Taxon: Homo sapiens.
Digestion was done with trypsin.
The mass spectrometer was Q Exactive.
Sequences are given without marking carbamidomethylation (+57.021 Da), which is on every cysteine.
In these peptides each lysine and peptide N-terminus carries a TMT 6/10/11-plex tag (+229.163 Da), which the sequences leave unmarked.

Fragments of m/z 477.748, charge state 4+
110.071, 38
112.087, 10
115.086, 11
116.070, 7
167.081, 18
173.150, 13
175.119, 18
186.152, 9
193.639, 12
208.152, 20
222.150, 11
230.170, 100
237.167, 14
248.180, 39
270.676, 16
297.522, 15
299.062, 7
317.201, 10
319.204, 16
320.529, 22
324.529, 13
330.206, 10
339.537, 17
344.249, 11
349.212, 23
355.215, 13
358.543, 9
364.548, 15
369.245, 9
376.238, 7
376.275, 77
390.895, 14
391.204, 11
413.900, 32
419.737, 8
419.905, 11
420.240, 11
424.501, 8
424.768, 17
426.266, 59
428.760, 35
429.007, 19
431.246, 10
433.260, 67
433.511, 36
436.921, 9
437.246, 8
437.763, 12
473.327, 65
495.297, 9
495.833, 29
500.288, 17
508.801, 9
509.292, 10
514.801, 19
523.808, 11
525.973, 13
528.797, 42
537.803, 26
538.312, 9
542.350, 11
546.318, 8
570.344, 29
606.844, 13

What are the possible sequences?
RGPPPRS[+79.9663]GGPS[+79.9663]PK
Est. probability: 99%

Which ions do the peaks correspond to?
112.09 R-NH3 immonium
193.64 b1++
222.15 b2++
230.17 cleaved tag
237.17 y2++
270.68 b3++
297.52 b6+++
319.20 b4++
376.28 y1
391.20 b9+++
426.27 b2-NH3
473.33 y2
508.80 b8-H3PO4++
542.35 y3-H3PO4

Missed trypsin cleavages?
The sequence shows 2: after R1 and R6.